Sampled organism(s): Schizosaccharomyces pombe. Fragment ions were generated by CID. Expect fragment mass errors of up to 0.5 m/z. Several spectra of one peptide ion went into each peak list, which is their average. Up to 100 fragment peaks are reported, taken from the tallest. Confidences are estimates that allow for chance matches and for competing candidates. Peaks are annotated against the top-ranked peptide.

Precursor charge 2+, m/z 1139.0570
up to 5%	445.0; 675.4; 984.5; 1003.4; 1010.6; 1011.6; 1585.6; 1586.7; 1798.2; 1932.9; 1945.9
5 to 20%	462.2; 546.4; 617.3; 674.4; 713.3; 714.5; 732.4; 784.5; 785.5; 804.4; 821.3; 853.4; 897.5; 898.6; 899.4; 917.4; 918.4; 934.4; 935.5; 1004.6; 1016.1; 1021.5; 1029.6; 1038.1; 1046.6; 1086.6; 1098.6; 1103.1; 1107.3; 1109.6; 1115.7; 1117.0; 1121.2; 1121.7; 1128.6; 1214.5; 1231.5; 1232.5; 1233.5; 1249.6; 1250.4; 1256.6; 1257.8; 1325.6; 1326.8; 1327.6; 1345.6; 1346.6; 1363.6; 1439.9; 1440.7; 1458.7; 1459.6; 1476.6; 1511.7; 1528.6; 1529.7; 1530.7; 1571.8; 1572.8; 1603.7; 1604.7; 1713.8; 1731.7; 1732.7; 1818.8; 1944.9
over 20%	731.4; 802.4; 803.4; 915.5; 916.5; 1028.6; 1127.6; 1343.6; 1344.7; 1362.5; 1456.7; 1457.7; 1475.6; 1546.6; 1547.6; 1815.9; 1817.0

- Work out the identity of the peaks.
  546.4 is y5; 617.3 is y6; 674.4 is y7; 731.4 is y8; 802.4 is y9; 915.5 is y10; 1028.6 is y11; 1127.6 is y12; 1256.6 is y13; 1343.6 is y14; 1456.7 is y15; 1571.8 is y16; 1815.9 is y18; 1944.9 is y19; 1046.6 is y20^2; 462.2 is b4; 821.3 is b7; 934.4 is b8; 1021.5 is b9; 1249.6 is b11; 1362.5 is b12; 1475.6 is b13; 1546.6 is b14; 1603.7 is b15; 1731.7 is b17; 1818.8 is b18; 1932.9 is b19; 713.3 is y8-18; 784.5 is y9-18; 897.5 is y10-18; 1010.6 is y11-18; 1109.6 is y12-18; 1325.6 is y14-18; 1326.8 is y14-17; 1439.9 is y15-17; 445.0 is b4-17; 1003.4 is b9-18; 1231.5 is b11-18; 1232.5 is b11-17; 1528.6 is b14-18; 1529.7 is b14-17; 1585.6 is b15-18; 1713.8 is b17-18; 675.4 is y7 M+1; 732.4 is y8 M+1; 916.5 is y10 M+1; 935.5 is b8 M+1; 1029.6 is y11 M+1; 1128.6 is y12 M+1; 1233.5 is b11-17 M+1; 1250.4 is b11 M+1; 1344.7 is y14 M+1; 1363.6 is b12 M+1; 1476.6 is b13 M+1; 1530.7 is b14-17 M+1; 1547.6 is b14 M+1; 1572.8 is y16 M+1; 1604.7 is b15 M+1; 1732.7 is b17 M+1; 1817.0 is y18 M+1; 1945.9 is y19 M+1

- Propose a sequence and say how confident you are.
  ANM[Oxidation]EPFDISEVILAGGASNTPK [almost certain]

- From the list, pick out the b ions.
  b4, b7, b8, b9, b11, b12, b13, b14, b15, b17, b18 and b19.

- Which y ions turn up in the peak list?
  y5, y6, y7, y8, y9, y10, y11, y12, y13, y14, y15, y16, y18, y19 and y20.

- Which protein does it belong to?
  Heat shock protein 70 homolog C57A7.12 (SPAC57A7.12, P87142), residues 348 to 369.

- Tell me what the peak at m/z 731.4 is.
  It is y8 at m/z 731.4: the last 8 residues (GGASNTPK), charge 1+.